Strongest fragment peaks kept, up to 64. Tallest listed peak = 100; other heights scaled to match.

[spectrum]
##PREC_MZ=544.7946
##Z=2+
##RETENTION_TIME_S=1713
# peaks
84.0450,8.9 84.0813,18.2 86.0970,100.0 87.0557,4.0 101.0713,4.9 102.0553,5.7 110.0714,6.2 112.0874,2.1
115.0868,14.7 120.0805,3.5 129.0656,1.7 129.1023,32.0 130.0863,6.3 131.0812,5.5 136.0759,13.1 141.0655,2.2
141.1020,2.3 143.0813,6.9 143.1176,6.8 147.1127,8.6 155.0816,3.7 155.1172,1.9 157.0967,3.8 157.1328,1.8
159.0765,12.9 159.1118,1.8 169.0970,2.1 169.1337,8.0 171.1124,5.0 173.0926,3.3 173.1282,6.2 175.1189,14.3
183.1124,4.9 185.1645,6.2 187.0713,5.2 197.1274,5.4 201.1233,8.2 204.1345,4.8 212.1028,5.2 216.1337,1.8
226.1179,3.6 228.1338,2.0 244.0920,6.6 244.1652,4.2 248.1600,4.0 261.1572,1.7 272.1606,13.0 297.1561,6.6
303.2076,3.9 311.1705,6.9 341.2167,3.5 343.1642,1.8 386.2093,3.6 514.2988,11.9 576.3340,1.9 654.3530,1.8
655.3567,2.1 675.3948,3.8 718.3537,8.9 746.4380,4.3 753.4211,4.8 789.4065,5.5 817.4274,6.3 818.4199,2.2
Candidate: TGIVGM[+15.9949]PNVGK
Reliability: almost certain
PTMs: oxidation on M6; Theoretical neutral mass: 1087.5696 Da; Share of listed intensity explained: 53%; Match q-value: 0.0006; Organism: Phaeocystis antarctica; Stretches of unproven order: T1-G2, G5-M6, P7-V9
Marked peaks:
147.11 → y1
204.13 → y2
514.30 → y5
718.35 → y7
817.43 → y8
159.08 → b2
272.16 → b3
129.10 → y1-H2O
130.09 → y1-NH3
654.35 → y7-CH4SO
753.42 → y8-CH4SO
141.07 → b2-H2O
131.08 → a2
244.17 → a3
311.17 → int(PNV)
84.08 → Imm-K-NH3
86.10 → Imm-L/I
87.06 → Imm-N

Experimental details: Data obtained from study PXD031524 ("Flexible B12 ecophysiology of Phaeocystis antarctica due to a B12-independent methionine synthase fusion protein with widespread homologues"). Organism: Phaeocystis antarctica. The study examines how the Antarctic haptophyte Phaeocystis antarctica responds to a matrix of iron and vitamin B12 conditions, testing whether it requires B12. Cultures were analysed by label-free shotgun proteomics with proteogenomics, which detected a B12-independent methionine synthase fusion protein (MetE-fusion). Digestion enzyme: trypsin. The measurements were made on Q Exactive.